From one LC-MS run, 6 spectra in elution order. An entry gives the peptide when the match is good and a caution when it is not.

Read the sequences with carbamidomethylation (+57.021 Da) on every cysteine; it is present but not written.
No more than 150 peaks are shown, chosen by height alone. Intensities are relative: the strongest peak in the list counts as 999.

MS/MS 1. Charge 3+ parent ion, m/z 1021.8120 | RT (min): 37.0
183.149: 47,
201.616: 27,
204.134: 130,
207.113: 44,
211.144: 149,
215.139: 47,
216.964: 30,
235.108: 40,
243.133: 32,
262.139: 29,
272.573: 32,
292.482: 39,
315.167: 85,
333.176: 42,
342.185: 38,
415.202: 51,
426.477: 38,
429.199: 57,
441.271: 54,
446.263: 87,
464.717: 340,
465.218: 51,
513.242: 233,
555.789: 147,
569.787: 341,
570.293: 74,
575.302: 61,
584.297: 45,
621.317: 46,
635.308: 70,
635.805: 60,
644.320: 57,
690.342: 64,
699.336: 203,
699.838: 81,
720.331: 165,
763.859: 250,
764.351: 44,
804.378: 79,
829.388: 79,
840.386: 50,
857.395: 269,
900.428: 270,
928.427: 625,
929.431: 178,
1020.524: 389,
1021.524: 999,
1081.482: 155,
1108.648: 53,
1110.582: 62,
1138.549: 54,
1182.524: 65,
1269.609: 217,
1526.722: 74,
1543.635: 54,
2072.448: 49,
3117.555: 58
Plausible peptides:
* AYVDRDHAPLMQEINQTGGYNDEIEGK - 99%
Modified residues: none; Precursor error: +3.3 ppm; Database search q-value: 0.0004
Ion assignments: 204.134 is y_2 | 333.176 is y_3 | 446.263 is y_4 | 575.302 is y_5 | 804.378 is y_7 | 1081.482 is y_10 | 1182.524 is y_11 | 235.108 is b_2 | 720.331 is b_6 | 857.395 is b_7 | 429.199 is b_7++ | 928.427 is b_8 | 464.717 is b_8++ | 513.242 is b_9++ | 569.787 is b_10++ | 1269.609 is b_11 | 635.308 is b_11++ | 699.336 is b_12++ | 1526.722 is b_13 | 763.859 is b_13++ | 315.167 is y_3-H2O | 207.113 is a_2 | 900.428 is a_8 | 183.149 is PL-CO internal | 211.144 is PL internal | 215.139 is EI-CO internal | 243.133 is EI internal | 342.185 is PLM internal | 465.218 is b_8++ M+1 | 570.293 is b_10++ M+1 | 635.805 is b_11++ M+1 | 699.838 is b_12++ M+1 | 929.431 is b_8 M+1

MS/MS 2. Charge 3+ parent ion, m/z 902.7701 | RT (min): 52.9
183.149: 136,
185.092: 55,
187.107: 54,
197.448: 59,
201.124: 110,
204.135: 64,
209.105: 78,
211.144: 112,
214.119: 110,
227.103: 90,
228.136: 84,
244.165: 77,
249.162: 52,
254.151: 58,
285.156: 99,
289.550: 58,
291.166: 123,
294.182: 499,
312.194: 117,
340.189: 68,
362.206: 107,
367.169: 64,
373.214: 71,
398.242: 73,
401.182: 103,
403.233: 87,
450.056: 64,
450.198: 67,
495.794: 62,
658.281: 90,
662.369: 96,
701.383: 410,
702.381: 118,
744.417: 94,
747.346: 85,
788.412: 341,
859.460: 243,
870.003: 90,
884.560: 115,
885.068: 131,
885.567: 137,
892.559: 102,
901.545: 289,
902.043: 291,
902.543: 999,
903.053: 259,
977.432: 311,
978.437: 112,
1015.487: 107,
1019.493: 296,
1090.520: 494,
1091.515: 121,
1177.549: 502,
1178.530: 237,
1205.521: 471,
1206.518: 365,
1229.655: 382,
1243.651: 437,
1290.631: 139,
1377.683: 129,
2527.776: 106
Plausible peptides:
* DERYPTQSPMPLTVACASPELASGK with an M+1 precursor - 99%
Modified residues: only the fixed ones; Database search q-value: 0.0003
Ion assignments: 204.135 is y_2 | 291.166 is y_3 | 362.206 is y_4 | 701.383 is y_7 | 788.412 is y_8 | 859.460 is y_9 | 1019.493 is y_10 | 1090.520 is y_11 | 1290.631 is y_13 | 401.182 is b_3 | 977.432 is b_8 | 1205.521 is b_10 | 187.107 is y_2-NH3 | 294.182 is PLT-H2O internal | 312.194 is PLT internal | 340.189 is PEL internal | 702.381 is y_7 M+1 | 978.437 is b_8 M+1 | 1091.515 is y_11 M+1 | 1206.518 is b_10 M+1

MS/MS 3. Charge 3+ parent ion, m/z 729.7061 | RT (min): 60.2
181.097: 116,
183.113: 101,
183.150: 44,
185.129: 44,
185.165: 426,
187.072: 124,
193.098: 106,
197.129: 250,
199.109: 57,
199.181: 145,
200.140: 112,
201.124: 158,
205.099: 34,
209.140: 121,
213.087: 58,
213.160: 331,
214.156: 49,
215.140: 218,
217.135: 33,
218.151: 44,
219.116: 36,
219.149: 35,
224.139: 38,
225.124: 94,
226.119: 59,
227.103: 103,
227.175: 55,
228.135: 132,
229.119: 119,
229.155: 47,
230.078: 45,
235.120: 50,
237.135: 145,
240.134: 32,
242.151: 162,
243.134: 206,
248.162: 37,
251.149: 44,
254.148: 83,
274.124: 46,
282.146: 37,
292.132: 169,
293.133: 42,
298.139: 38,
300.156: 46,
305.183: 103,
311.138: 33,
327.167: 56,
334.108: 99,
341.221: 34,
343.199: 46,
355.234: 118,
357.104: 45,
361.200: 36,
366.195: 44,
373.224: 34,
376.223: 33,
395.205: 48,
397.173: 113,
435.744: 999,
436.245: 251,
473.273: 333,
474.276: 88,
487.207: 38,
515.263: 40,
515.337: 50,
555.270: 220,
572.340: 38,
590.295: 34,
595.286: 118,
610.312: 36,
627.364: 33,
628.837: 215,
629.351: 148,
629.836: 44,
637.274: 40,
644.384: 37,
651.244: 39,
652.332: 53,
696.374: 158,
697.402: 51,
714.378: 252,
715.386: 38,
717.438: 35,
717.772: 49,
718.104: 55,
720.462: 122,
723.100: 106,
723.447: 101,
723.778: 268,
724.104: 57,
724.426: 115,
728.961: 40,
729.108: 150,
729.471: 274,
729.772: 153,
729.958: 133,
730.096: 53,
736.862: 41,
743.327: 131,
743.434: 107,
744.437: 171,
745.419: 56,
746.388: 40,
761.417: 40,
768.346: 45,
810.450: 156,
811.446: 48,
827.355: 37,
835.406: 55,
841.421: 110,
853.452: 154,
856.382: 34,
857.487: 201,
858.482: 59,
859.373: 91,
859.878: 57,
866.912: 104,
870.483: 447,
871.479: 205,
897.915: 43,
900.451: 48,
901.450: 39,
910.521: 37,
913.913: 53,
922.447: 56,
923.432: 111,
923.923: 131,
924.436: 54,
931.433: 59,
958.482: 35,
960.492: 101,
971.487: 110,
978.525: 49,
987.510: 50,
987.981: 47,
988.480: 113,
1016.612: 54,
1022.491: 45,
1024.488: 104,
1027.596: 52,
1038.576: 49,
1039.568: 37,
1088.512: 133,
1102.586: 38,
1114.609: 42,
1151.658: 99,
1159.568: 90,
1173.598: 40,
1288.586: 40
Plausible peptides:
* LVIEMETN[+0.9840]GTIDPEEAIRR - 70%
Ion assignments: 515.337 is y_4 | 644.384 is y_5 | 870.483 is y_7 | 435.744 is y_7++ | 628.837 is y_11++ | 736.862 is y_13++ | 866.912 is y_15++ | 987.981 is y_17++ | 213.160 is b_2 | 931.433 is b_8 | 988.480 is b_9 | 627.364 is y_5-NH3 | 853.452 is y_7-NH3 | 922.447 is y_16-H2O++ | 185.165 is a_2 | 436.245 is y_7++ M+1 | 871.479 is y_7 M+1

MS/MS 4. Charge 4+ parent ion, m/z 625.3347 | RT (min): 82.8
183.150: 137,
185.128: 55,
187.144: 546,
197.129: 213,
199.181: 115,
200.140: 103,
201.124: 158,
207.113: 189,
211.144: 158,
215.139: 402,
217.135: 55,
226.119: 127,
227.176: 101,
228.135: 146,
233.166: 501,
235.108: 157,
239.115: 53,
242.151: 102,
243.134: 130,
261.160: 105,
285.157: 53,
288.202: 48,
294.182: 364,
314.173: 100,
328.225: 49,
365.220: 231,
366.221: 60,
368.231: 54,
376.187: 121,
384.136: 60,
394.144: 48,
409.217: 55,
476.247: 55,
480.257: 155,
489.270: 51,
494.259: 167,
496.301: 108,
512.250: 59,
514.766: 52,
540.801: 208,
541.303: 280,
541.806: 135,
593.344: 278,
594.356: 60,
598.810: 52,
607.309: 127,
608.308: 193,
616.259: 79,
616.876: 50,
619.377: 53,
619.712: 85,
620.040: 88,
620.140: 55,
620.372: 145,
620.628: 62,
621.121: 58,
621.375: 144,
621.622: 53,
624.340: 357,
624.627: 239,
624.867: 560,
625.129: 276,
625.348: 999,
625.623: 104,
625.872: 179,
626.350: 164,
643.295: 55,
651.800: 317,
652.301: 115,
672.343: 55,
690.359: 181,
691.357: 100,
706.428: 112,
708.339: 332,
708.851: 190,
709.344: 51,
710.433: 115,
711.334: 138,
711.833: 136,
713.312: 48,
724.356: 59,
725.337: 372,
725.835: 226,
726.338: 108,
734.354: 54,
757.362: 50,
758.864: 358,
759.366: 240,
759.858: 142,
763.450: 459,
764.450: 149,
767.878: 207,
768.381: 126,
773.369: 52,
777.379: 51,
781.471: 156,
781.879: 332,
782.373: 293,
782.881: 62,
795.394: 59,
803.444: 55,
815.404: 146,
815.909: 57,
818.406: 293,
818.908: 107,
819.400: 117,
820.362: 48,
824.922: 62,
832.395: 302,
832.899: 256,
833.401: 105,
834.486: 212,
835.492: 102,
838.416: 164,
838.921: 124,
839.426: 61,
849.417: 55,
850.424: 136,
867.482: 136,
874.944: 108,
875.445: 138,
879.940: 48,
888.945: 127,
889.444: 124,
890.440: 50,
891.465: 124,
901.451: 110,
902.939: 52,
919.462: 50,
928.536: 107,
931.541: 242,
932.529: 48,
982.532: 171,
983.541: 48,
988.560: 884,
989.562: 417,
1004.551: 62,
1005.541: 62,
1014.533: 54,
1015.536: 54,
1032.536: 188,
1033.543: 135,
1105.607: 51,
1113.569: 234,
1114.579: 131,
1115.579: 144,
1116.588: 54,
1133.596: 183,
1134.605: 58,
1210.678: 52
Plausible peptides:
* LTIPRATYTQTHMDFIIEAFK with an M+2 precursor - 80%
Ion assignments: 294.182 is y_2 | 365.220 is y_3 | 494.259 is y_4 | 867.482 is y_7 | 982.532 is y_8 | 1113.569 is y_9 | 215.139 is b_2 | 328.225 is b_3 | 815.404 is b_14++ | 888.945 is b_15++ | 476.247 is y_4-H2O | 781.879 is y_13-H2O++ | 197.129 is b_2-H2O | 368.231 is b_7-H2O++ | 879.940 is b_15-H2O++ | 187.144 is a_2 | 314.173 is IEA internal | 376.187 is DFI internal | 384.136 is HMD internal | 394.144 is MDF internal | 489.270 is DFII internal | 690.359 is PRATYT internal | 366.221 is y_3 M+1 | 691.357 is PRATYT internal M+1 | 815.909 is b_14++ M+1 | 889.444 is b_15++ M+1 | 983.541 is y_8 M+1 | 1114.579 is y_9 M+1 | 1115.579 is y_9 M+2 | 1116.588 is y_9 M+3

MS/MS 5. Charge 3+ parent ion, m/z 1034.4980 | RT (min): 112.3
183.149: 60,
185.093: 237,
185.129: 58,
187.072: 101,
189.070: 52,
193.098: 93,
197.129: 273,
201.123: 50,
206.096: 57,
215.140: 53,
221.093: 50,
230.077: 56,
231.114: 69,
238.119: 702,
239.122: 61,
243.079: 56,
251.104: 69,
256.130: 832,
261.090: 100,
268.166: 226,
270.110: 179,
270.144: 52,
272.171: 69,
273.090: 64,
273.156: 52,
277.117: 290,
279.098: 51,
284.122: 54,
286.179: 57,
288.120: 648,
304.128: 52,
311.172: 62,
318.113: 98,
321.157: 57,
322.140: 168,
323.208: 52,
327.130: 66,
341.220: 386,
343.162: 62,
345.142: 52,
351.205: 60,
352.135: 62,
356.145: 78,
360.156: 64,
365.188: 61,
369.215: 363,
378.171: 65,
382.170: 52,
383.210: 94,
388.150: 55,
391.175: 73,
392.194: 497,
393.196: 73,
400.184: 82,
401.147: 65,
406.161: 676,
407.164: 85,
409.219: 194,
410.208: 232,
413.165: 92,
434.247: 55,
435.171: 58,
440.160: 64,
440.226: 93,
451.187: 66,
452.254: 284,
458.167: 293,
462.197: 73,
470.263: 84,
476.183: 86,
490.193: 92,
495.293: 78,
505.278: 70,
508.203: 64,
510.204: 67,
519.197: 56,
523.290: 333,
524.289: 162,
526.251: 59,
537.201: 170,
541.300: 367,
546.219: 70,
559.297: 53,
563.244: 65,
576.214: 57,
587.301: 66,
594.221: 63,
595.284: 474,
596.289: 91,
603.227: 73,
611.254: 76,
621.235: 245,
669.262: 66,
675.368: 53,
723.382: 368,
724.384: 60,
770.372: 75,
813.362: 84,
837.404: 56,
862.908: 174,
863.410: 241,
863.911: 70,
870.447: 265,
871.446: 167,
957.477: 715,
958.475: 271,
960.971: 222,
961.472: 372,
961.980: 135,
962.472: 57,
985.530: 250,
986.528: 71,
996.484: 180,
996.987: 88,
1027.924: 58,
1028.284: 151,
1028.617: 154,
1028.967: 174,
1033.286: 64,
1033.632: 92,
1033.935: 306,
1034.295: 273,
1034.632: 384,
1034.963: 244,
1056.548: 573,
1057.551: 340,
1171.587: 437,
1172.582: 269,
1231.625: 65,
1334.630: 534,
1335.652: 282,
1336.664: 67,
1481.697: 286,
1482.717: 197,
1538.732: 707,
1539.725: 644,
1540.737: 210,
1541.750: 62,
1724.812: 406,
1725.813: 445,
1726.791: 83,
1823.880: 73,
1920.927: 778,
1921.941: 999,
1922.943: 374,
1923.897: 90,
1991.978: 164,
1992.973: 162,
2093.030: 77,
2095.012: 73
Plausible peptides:
* TGEMGYPSALTAPVWGFYDVSFKGESFR with an M+2 precursor - 99%
Modified residues: none; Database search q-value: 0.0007
Ion assignments: 409.219 is y_3 | 595.284 is y_5 | 723.382 is y_6 | 870.447 is y_7 | 957.477 is y_8 | 1056.548 is y_9 | 1171.587 is y_10 | 1334.630 is y_11 | 1481.697 is y_12 | 1538.732 is y_13 | 1724.812 is y_14 | 862.908 is y_14++ | 1823.880 is y_15 | 1920.927 is y_16 | 960.971 is y_16++ | 1991.978 is y_17 | 996.484 is y_17++ | 2093.030 is y_18 | 288.120 is b_3 | 476.183 is b_5 | 392.194 is y_3-NH3 | 270.110 is b_3-H2O | 401.147 is b_4-H2O | 458.167 is b_5-H2O | 621.235 is b_6-H2O | 185.093 is PS internal | 185.129 is AL internal | 187.072 is GE internal | 189.070 is MG internal | 193.098 is GY-CO internal | 197.129 is PV internal | 215.140 is LT internal | 221.093 is GY internal | 238.119 is PSA-H2O internal | 243.079 is EM-H2O internal | 251.104 is YD-CO internal | 256.130 is PSA internal | 261.090 is EM internal | 268.166 is APV internal | 270.144 is TAP internal | 279.098 is YD internal | 286.179 is ALT internal | 318.113 is GEM internal | 352.135 is MGY internal | 369.215 is PSAL internal | 383.210 is PVW internal | 391.175 is WGF internal | 470.263 is PSALT internal | 541.300 is PSALTA internal | 587.301 is PVWGF internal | 239.122 is PSA-H2O internal M+1 | 393.196 is y_3-NH3 M+1 | 596.289 is y_5 M+1 | 724.384 is y_6 M+1 | 863.410 is y_14++ M+1 | 863.911 is y_14++ M+2 | 871.446 is y_7 M+1 | 958.475 is y_8 M+1 | 961.472 is y_16++ M+1 | 961.980 is y_16++ M+2 | 996.987 is y_17++ M+1 | 1057.551 is y_9 M+1 | 1172.582 is y_10 M+1 | 1539.725 is y_13 M+1 | 1540.737 is y_13 M+2 | 1541.750 is y_13 M+3 | 1725.813 is y_14 M+1 | 1921.941 is y_16 M+1 | 1922.943 is y_16 M+2 | 1992.973 is y_17 M+1

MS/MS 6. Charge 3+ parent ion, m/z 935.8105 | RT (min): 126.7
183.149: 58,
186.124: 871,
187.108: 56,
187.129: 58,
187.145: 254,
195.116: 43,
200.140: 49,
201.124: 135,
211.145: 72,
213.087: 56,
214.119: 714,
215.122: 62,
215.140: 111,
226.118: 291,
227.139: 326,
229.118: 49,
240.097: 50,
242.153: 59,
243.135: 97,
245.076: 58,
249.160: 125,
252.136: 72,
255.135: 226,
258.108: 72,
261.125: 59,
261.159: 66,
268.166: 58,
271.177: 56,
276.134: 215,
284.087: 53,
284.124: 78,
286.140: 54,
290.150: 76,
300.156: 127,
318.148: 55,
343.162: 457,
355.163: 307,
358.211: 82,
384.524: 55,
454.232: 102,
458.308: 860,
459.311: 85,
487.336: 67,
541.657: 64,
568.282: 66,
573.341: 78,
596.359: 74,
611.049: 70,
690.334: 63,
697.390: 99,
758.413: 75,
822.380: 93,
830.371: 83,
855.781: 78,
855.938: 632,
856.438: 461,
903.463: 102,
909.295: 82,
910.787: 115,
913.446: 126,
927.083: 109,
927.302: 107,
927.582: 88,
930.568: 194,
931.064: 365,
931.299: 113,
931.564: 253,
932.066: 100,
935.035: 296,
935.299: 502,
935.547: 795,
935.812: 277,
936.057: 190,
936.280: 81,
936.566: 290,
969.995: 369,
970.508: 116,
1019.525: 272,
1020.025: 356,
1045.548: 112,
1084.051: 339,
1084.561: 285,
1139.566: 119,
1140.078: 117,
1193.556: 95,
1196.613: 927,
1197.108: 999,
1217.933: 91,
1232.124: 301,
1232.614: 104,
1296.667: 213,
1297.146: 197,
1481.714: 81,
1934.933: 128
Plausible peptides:
* NVEAPQEVIDELETTFRFNDAVIR - 90%
Modified residues: none; Precursor error: +4.1 ppm; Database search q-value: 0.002
Ion assignments: 458.308 is y_4 | 573.341 is y_5 | 855.938 is y_14++ | 913.446 is y_15++ | 969.995 is y_16++ | 1019.525 is y_17++ | 1084.051 is y_18++ | 1196.613 is y_20++ | 1232.124 is y_21++ | 1296.667 is y_22++ | 214.119 is b_2 | 343.162 is b_3 | 271.177 is y_2-NH3 | 1139.566 is y_19-NH3++ | 186.124 is a_2 | 201.124 is VE-CO internal | 215.140 is EL-CO internal | 226.118 is PQ internal | 229.118 is VE internal | 240.097 is QE-H2O internal | 243.135 is EL internal | 245.076 is DE internal | 258.108 is QE internal | 286.140 is DAV internal | 300.156 is VEA internal | 355.163 is PQE internal | 187.129 is a_2 M+1 | 215.122 is b_2 M+1 | 459.311 is y_4 M+1 | 856.438 is y_14++ M+1 | 1020.025 is y_17++ M+1 | 1084.561 is y_18++ M+1 | 1197.108 is y_20++ M+1

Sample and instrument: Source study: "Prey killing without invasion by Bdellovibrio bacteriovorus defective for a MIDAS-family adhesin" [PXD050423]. Experimental condition: organism: Escherichia coli prey with Bdellovibrio bacteriovorus predator; strain: B. bacteriovorus HD100 Δbd0875 on E. coli S17-1; material: empty bdelloplasts enriched by Percoll gradient; genotype: predator deletion of bd0875 (MIDAS adhesin). Protein digestion was performed with trypsin. Mass spectrometer: Q Exactive. Fragmentation method: HCD.